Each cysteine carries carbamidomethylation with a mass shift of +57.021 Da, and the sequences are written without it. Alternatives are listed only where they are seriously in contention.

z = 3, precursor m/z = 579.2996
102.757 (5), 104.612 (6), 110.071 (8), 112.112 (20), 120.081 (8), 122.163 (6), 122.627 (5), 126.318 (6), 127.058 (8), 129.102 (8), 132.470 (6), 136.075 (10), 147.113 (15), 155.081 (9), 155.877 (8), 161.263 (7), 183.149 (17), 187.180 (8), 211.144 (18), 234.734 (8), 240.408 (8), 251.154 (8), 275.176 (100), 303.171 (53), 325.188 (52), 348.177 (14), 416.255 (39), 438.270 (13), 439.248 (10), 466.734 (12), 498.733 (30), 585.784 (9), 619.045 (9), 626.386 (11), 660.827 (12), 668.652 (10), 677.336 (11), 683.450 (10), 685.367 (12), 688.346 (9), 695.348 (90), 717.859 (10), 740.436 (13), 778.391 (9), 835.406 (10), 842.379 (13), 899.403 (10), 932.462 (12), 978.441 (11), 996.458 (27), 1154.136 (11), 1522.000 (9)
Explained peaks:
y1 +K 147.113
y6 695.348
y6(2+) 348.177
y7 +M(+15.99) 842.379
y8 +G 899.403
y9 +P 996.458
y9(2+) 498.733
y12(2+) +PIN 660.827
b2 +(+26.02)-YI 303.171
b3 +L 416.255
b5 +PI 626.386
b6 +N 740.436
y1-H2O 129.102
y6-H2O 677.336
y8-CH4SO 835.406
y9-CH4SO 932.462
y9-H2O 978.441
y9-CH4SO(2+) 466.734
a2 275.176
PG internal 155.081
LP-CO internal 183.149
LP internal 211.144
PIN internal 325.188
LPIN internal 438.270
H immonium 110.071
Y immonium 136.075
Putative IDs:
1) (+26.02)-YILPINPGM(+15.99)PQDAHK | 0.90
Calculated monoisotopic mass: 1734.8763 Da
Explained intensity: 73%
Cleavages seen: 8 of 14
Precursor neutral mass: 1734.877 Da
Residues whose order the peaks leave open: Y1-I2, P4-I5, P10-H14

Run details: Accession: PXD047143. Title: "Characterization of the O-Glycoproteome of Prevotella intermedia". Sample source (organism): Prevotella intermedia ATCC 25611 = DSM 20706. Conditions of this sample: strain: ATCC 25611. The proteins were cleaved with trypsin. Instrument | Orbitrap Fusion Lumos.